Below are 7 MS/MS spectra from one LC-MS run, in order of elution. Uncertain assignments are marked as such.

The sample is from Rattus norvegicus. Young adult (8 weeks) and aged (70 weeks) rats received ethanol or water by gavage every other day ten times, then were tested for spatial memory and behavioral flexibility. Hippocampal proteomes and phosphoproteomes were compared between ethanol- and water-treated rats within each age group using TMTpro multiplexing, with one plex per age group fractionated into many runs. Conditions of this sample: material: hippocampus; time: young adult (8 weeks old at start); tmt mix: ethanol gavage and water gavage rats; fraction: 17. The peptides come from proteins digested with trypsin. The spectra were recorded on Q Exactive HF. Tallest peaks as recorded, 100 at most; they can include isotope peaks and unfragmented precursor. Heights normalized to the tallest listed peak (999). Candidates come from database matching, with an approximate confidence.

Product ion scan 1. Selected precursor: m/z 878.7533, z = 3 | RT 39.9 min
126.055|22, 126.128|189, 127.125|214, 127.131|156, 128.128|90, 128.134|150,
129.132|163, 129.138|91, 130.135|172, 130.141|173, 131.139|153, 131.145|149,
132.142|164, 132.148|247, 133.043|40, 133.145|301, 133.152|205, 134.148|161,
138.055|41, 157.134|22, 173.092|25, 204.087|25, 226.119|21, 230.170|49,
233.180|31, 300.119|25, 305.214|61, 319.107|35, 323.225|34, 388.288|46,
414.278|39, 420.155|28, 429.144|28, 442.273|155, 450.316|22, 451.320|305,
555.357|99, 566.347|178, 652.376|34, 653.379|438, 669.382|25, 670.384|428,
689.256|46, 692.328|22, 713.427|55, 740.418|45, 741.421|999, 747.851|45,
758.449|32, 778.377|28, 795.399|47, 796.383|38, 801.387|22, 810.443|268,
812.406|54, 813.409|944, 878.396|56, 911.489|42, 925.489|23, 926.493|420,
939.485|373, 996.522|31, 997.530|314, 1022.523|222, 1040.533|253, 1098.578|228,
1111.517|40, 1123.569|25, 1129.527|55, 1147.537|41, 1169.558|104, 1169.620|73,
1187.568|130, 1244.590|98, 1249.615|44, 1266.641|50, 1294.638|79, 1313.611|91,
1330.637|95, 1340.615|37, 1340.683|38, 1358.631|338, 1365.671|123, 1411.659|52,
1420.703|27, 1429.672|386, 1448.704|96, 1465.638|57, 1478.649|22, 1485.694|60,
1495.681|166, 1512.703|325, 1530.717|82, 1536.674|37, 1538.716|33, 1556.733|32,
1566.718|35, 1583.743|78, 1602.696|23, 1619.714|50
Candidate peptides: not identified

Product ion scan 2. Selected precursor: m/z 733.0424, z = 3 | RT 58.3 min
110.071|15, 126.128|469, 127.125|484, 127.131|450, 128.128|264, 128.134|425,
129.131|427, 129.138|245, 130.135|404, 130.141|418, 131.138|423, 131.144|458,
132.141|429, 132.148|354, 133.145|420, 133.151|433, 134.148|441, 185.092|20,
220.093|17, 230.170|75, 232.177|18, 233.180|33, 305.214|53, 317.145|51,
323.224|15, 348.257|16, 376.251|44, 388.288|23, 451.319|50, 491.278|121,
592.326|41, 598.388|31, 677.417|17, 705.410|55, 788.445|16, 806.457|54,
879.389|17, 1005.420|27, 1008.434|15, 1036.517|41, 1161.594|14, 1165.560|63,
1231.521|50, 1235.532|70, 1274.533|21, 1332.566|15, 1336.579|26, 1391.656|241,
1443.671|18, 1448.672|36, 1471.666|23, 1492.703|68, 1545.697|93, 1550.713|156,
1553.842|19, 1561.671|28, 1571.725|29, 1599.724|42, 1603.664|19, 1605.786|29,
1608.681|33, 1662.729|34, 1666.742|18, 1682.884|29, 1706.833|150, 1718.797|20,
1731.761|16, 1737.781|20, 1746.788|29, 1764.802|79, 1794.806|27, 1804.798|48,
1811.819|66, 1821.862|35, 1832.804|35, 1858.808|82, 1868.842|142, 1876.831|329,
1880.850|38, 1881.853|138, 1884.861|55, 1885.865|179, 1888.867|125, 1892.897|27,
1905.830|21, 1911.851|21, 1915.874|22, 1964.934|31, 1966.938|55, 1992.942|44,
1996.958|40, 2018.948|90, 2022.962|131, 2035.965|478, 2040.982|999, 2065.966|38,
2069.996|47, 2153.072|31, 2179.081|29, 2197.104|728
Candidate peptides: unidentified

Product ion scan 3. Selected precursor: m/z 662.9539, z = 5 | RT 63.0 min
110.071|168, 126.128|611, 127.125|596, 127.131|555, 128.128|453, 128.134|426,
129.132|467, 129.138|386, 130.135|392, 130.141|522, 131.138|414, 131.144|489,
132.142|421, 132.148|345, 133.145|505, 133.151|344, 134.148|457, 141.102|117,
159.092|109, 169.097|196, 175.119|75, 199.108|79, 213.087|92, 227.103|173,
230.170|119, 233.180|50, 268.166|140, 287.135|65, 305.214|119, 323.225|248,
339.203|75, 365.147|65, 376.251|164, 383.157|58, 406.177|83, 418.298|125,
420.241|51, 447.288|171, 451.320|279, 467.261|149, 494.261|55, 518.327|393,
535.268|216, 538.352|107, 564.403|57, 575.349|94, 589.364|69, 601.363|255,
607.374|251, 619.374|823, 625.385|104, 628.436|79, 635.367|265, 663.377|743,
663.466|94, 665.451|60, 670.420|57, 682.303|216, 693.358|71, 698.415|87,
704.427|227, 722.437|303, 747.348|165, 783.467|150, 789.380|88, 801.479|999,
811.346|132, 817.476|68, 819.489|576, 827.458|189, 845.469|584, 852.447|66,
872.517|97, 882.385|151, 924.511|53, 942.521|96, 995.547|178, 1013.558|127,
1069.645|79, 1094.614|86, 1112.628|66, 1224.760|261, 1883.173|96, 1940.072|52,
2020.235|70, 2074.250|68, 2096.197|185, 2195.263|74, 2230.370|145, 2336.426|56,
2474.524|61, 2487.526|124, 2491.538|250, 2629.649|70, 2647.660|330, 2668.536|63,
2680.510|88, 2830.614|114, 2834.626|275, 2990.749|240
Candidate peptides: no confident match

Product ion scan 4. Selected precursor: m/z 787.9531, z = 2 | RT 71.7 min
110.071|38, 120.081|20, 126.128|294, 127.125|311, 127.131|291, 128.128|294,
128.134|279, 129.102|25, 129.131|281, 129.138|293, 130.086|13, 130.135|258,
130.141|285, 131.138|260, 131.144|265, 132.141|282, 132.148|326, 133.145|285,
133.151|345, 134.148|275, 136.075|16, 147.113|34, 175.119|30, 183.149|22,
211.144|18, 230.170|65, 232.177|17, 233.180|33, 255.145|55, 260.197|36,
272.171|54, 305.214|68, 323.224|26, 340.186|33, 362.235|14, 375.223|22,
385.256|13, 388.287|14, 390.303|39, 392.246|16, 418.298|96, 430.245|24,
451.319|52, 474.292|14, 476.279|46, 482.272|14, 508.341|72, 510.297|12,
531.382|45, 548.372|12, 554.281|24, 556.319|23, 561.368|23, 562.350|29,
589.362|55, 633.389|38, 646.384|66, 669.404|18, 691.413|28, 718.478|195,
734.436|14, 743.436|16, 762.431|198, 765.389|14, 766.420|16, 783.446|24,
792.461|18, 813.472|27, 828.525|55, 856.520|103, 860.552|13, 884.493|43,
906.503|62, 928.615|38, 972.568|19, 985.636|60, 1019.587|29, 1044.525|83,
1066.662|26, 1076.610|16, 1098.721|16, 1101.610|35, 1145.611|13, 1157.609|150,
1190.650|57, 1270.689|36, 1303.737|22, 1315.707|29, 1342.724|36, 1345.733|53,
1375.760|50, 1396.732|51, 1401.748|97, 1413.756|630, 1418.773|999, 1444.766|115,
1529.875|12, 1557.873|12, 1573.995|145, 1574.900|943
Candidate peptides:
  [+304.2071]-LLC[+57.0215]TNIGNIPR (confidence 99%)
Theoretical neutral mass: 1573.8935 Da | Error: -1.2 ppm | Share of listed intensity explained: 62%
Explained peaks: 175.119 y1, 272.171 y2, 385.256 y3, 556.319 y5, 669.404 y6, 783.446 y7, 884.493 y8, 1044.525 y9, 1157.609 y10, 418.298 b1, 531.382 b2, 691.413 b3, 792.461 b4, 906.503 b5, 1019.587 b6, 1076.610 b7, 1190.650 b8, 1303.737 b9, 255.145 y2-NH3, 482.272 y4-NH3, 766.420 y7-NH3, 390.303 a1, 1574.900 precursor, 305.214 cleaved tag, 126.128 tag reporter, 127.125 tag reporter, 127.131 tag reporter, 128.128 tag reporter, 128.134 tag reporter, 129.131 tag reporter, 129.138 tag reporter, 130.135 tag reporter, 130.141 tag reporter, 131.138 tag reporter, 131.144 tag reporter, 132.141 tag reporter, 132.148 tag reporter, 133.145 tag reporter, 133.151 tag reporter, 134.148 tag reporter

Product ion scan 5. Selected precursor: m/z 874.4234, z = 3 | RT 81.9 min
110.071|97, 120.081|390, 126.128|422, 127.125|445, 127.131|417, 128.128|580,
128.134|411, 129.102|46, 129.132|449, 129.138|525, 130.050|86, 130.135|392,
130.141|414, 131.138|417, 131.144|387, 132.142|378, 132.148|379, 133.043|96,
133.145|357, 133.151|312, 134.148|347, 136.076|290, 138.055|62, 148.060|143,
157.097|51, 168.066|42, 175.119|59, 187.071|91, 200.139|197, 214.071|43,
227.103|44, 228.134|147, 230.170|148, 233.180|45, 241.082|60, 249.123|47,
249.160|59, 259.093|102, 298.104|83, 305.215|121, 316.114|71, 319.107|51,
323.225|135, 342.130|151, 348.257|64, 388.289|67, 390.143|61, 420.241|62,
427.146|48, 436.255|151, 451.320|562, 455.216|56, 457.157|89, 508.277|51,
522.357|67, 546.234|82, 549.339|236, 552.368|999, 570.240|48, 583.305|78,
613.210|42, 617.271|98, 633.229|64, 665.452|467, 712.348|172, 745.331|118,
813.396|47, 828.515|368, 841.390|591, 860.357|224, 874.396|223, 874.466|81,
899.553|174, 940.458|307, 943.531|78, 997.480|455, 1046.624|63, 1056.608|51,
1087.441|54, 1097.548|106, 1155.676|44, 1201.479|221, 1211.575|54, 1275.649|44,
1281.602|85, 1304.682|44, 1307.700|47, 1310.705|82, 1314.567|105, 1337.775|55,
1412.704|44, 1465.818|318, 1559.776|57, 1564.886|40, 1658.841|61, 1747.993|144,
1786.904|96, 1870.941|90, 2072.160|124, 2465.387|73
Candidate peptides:
  NISC[+57.0215]AAQDPEDLC[+57.0215]TFAYITK[+304.2071] (confidence 99%)
Theoretical neutral mass: 2620.2474 Da | Error: +0.4 ppm | Share of listed intensity explained: 66% | Species: Rattus norvegicus
Explained peaks: 451.320 y1, 552.368 y2, 665.452 y3, 828.515 y4, 899.553 y5, 1046.624 y6, 1307.700 y8, 228.134 b2, 546.234 b5, 617.271 b6, 745.331 b7, 860.357 b8, 1201.479 b11, 1314.567 b12, 200.139 a2, 227.103 int(PE), 249.123 int(TF), 319.107 int(SC[+57.0215]A), 342.130 int(DPE), 390.143 int(SC[+57.0215]AA), 455.216 int(PEDL), 457.157 int(DPED), 120.081 imm(F), 133.043 imm(C(cam)), 136.076 imm(Y), 305.215 cleaved tag, 126.128 tag reporter, 127.125 tag reporter, 127.131 tag reporter, 128.128 tag reporter, 128.134 tag reporter, 129.132 tag reporter, 129.138 tag reporter, 130.135 tag reporter, 130.141 tag reporter, 131.138 tag reporter, 131.144 tag reporter, 132.142 tag reporter, 132.148 tag reporter, 133.145 tag reporter, 133.151 tag reporter, 134.148 tag reporter

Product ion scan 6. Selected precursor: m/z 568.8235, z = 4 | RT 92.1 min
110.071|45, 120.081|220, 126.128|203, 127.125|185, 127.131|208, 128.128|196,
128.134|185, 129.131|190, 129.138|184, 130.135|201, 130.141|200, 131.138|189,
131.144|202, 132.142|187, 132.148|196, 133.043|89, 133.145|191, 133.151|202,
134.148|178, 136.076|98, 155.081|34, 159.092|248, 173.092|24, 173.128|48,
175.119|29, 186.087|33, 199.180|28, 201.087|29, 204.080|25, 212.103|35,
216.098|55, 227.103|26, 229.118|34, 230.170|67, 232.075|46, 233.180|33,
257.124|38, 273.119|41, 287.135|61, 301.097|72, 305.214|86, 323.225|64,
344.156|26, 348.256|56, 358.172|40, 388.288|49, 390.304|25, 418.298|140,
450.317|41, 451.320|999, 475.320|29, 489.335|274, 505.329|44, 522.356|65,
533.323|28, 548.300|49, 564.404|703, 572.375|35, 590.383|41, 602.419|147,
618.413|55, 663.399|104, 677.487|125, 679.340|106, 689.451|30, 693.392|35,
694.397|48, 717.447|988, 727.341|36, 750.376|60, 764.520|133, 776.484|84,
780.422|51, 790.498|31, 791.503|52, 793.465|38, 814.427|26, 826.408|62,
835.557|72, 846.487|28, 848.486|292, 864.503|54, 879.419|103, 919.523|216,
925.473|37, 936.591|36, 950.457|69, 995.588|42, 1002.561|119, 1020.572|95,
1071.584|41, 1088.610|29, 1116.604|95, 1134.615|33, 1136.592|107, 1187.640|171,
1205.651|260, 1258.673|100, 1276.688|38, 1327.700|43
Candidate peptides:
  [+304.2071]-LALDMATNAAC[+57.0215]ASLLK[+304.2071] picked at isotope +1 (confidence 99%)
Theoretical neutral mass: 2270.2624 Da | Share of listed intensity explained: 75% | Species: Rattus norvegicus
Explained peaks: 451.320 y1, 564.404 y2, 677.487 y3, 764.520 y4, 835.557 y5, 995.588 y6, 418.298 b1, 489.335 b2, 602.419 b3, 717.447 b4, 848.486 b5, 919.523 b6, 1020.572 b7, 1134.615 b8, 1205.651 b9, 1276.688 b10, 1002.561 b7-H2O, 1116.604 b8-H2O, 1187.640 b9-H2O, 1258.673 b10-H2O, 390.304 a1, 689.451 a4, 155.081 int(AT-H2O), 173.092 int(AT), 186.087 int(NA), 204.080 int(AC[+57.0215]-CO), 216.098 int(TN), 229.118 int(LD), 232.075 int(AC[+57.0215]), 257.124 int(NAA), 287.135 int(ATN), 358.172 int(ATNA), 133.043 imm(C(cam)), 305.214 cleaved tag, 126.128 tag reporter, 127.125 tag reporter, 127.131 tag reporter, 128.128 tag reporter, 128.134 tag reporter, 129.131 tag reporter, 129.138 tag reporter, 130.135 tag reporter, 130.141 tag reporter, 131.138 tag reporter, 131.144 tag reporter, 132.142 tag reporter, 132.148 tag reporter, 133.145 tag reporter, 133.151 tag reporter, 134.148 tag reporter

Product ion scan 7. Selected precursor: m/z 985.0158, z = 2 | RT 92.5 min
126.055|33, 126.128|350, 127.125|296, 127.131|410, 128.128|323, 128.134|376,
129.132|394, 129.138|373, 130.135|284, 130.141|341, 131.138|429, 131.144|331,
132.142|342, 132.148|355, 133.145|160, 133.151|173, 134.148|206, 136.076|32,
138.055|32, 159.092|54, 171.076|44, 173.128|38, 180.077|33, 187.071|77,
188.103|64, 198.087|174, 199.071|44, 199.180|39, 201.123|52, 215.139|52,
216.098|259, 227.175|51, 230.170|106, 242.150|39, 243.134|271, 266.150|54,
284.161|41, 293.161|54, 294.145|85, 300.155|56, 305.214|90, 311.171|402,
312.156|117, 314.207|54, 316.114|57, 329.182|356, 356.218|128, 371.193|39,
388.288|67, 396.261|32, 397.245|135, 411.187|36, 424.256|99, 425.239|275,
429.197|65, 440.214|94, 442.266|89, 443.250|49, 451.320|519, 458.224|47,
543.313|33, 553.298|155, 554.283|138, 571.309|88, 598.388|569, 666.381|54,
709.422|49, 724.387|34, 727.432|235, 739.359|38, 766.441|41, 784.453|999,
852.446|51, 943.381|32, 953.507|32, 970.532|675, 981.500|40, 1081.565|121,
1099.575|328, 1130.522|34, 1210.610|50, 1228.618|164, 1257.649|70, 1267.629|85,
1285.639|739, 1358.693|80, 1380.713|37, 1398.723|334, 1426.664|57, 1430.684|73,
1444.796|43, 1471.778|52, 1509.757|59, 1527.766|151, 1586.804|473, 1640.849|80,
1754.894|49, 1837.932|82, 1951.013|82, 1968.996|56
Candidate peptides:
  QSILELGEEWGEFK[+304.2071] (confidence 99%)
Theoretical neutral mass: 1968.0165 Da | Error: +0.3 ppm | Share of listed intensity explained: 86%
Explained peaks: 451.320 y1, 598.388 y2, 727.432 y3, 784.453 y4, 970.532 y5, 1099.575 y6, 1228.618 y7, 1285.639 y8, 1398.723 y9, 1527.766 y10, 1640.849 y11, 216.098 b2, 329.182 b3, 442.266 b4, 571.309 b5, 709.422 y3-H2O, 766.441 y4-H2O, 953.507 y5-NH3, 1081.565 y6-H2O, 1210.610 y7-H2O, 1267.629 y8-H2O, 1380.713 y9-H2O, 1509.757 y10-H2O, 198.087 b2-H2O, 199.071 b2-NH3, 311.171 b3-H2O, 312.156 b3-NH3, 424.256 b4-H2O, 425.239 b4-NH3, 553.298 b5-H2O, 554.283 b5-NH3, 666.381 b6-H2O, 724.387 b7-NH3, 852.446 b8-H2O, 188.103 a2, 543.313 a5, 173.128 int(SI-CO), 187.071 int(GE), 199.180 int(IL-CO), 201.123 int(SI), 215.139 int(LE-CO), 227.175 int(IL), 243.134 int(LE), 300.155 int(ELG), 314.207 int(SIL), 316.114 int(GEE), 356.218 int(ILE), 429.197 int(ELGE), 443.250 int(SILE), 159.092 imm(W), 305.214 cleaved tag, 126.128 tag reporter, 127.125 tag reporter, 127.131 tag reporter, 128.128 tag reporter, 128.134 tag reporter, 129.132 tag reporter, 129.138 tag reporter, 130.135 tag reporter, 130.141 tag reporter, 131.138 tag reporter, 131.144 tag reporter, 132.142 tag reporter, 132.148 tag reporter, 133.145 tag reporter, 133.151 tag reporter, 134.148 tag reporter